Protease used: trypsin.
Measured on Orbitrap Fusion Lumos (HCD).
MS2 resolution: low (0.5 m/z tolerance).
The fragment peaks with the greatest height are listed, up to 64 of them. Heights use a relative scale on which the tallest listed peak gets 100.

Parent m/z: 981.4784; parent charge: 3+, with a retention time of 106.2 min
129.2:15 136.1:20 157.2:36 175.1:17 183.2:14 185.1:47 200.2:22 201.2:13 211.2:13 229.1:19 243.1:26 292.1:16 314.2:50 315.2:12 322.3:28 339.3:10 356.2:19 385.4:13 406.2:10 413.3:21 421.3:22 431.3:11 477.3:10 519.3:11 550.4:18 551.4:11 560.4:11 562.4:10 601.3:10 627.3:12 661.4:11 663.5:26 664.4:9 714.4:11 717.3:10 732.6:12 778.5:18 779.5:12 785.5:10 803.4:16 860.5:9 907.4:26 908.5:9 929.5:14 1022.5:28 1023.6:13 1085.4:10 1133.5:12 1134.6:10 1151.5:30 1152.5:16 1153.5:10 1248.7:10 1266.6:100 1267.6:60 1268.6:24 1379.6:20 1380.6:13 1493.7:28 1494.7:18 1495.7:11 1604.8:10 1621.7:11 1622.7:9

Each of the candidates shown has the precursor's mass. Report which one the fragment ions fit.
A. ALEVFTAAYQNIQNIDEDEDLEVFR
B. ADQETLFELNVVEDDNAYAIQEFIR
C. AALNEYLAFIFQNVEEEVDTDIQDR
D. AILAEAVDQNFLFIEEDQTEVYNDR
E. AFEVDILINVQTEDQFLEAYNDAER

The answer is ALEVFTAAYQNIQNIDEDEDLEVFR, option A.

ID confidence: 0.99
Explained peaks:
- y1, 175.1
- y2, 322.3
- y3, 421.3
- y3^2, 211.2
- y4, 550.4
- y5, 663.5
- y6, 778.5
- y7, 907.4
- y8, 1022.5
- y9, 1151.5
- y10, 1266.6
- y11, 1379.6
- y12, 1493.7
- y13, 1621.7
- b2, 185.1
- b3, 314.2
- b4, 413.3
- b5, 560.4
- b6, 661.4
- b8, 803.4
- y9-H2O, 1133.5
- y13-NH3, 1604.8
- b7-H2O, 714.4
- b8-H2O, 785.5
- a2 or y1-H2O, 157.2
- imm. Y, 136.1
- y5+i, 664.4
- y7+i, 908.5
- y8+i, 1023.6
- y9-H2O+i, 1134.6
- y9+i, 1152.5
- y10+i, 1267.6
- y11+i, 1380.6
- y12+i, 1494.7
- y13+i, 1622.7